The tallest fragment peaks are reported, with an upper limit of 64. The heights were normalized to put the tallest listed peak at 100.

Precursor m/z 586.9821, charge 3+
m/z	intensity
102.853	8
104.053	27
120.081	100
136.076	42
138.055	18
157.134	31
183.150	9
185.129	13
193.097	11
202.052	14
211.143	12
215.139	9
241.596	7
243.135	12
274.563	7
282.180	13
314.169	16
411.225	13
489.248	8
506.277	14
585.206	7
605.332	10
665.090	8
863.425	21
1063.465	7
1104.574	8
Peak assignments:
157.13 a2
185.13 b2
314.17 b3
489.25 y3-NH3
506.28 y3
605.33 y4
863.43 y6
1104.57 y9
Possible sequences:
#1 ALEIVEAGIEEVW[Dioxidation]IR: 0.40
#2 something else: 0.60

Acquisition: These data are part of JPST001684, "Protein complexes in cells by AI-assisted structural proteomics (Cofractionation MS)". Organism(s): Bacillus subtilis subsp. subtilis str. 168. The protease here was trypsin. Mass spectrometer used: Q Exactive.